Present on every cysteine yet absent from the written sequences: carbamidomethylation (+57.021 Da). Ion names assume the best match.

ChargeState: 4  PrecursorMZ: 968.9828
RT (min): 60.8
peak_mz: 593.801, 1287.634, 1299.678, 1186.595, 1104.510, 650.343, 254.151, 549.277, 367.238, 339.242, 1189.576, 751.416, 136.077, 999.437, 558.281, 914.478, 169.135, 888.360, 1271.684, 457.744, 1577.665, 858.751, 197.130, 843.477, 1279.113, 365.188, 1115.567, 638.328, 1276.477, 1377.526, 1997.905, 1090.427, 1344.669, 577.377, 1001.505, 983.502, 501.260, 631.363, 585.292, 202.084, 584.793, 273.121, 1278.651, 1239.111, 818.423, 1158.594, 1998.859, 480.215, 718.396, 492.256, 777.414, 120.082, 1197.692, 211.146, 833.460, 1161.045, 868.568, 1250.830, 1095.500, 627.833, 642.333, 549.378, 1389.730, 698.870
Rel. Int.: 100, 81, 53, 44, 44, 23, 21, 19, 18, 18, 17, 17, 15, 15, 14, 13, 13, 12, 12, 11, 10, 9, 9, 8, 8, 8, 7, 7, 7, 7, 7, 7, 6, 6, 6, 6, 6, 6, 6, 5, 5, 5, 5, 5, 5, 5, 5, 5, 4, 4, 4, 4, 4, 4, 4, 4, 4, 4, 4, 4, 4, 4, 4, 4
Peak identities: y3 +MSK at 365.19, y4 +D at 480.22, y8 at 888.36, y10 +SD at 1090.43, y12 +GE at 1276.48, y13 +T at 1377.53, y15 +SL at 1577.67, y19++ at 999.44, y21++ +PL at 1104.51, y22++ +L at 1161.05, y23++ +G at 1189.58, y24++ +V at 1239.11, y25++ +P at 1287.63, y25+++ at 858.75, b6 at 638.33, b7 +L at 751.42, b8 +Y at 914.48, b8++ at 457.74, b9 +S at 1001.51, b9++ at 501.26, b10 +N at 1115.57, b10++ at 558.28, b11 +A at 1186.60, b11++ at 593.80, b12 +L at 1299.68, b12++ at 650.34, b13++ +P at 698.87, b16++ +VGL at 833.46, y21-H2O++ at 1095.50, y25-NH3++ at 1279.11, b5-NH3 at 492.26, b9-H2O at 983.50, b10-H2O++ at 549.28, b11-H2O++ at 584.79, b11-NH3++ at 585.29, a11 at 1158.59, a12 at 1271.68, internal PV-CO at 169.14, internal PV at 197.13, internal SN at 202.08, internal LP at 211.15, internal PVG at 254.15, internal SNA at 273.12, internal LPVG at 367.24, internal PVGLPL at 577.38, internal PLPSHV at 631.36, Y immonium at 136.08
Top hit: RPPSAELYSNALPVGLPLPSHVSLTGESDGGYMDMSK (prob. 0.99)
Modified residues: none | Formula: C169H266N44O56S2 | Mass error: +6.7 ppm | Intensity explained: 88% | Bond coverage: 19 of 36 | Protein's organism: Homo sapiens | Precursor neutral mass: 3871.902 Da | Order not fixed by the main ion series: R1-E6, P17-L18, P19-V22, S23-L24, G26-E27, S28-D29, G30-M33, M35-K37

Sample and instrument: The sample comes from Homo sapiens. Cleaved with trypsin. How were the ions fragmented? By HCD.